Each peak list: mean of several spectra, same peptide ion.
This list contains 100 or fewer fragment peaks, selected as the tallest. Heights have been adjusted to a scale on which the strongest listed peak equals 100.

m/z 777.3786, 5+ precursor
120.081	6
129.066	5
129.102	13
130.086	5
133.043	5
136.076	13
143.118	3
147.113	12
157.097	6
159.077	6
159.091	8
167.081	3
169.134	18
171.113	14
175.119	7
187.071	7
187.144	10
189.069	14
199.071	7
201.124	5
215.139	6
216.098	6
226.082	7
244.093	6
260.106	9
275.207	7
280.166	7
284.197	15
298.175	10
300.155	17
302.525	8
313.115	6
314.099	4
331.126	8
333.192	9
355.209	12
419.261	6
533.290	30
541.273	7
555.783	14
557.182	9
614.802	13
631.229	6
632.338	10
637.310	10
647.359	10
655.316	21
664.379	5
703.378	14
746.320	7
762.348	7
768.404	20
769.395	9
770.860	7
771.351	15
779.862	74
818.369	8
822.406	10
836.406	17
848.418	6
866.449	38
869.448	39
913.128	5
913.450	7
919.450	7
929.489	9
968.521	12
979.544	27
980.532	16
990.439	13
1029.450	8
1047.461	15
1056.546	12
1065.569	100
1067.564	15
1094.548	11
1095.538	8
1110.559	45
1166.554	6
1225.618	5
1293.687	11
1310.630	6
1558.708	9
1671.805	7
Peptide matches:
#1 ADLASQC(+57.02)MLGVPSYDRPLVQGDTN(+0.98)DLPVTINADHAK [90%]
Molecular formula: C165H264N46O58S2
Share of listed intensity explained: 41%
Order not fixed by the main ion series: A1-D2, A4-C7, M8-L9, P12-N24, D25-L26, A32-D33, H34-A35
Identified fragments: y1-H2O 129.102, y1-NH3 130.086, Imm-C(cam) 133.043, Imm-Y 136.076, y1 147.113, a2 159.077, b2 187.071, y2-NH3 201.124, int. PVT-H2O 280.166, int. PVT 298.175, b3 300.155, y3 355.209, y10 2+ 533.290, y5 541.273, y6-H2O 637.310, y6 655.316, b7 746.320, y7 768.404, y7 13C 769.395, y8 869.448, y25 3+ 913.128, y25 3+ 13C 913.450, y9 968.521, b9 990.439, b10-H2O 1029.450, b10 1047.461, y10 1065.569, y12 1293.687, b31 2+ 1671.805

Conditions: The sample material stems from Escherichia coli. Fragmentation: HCD.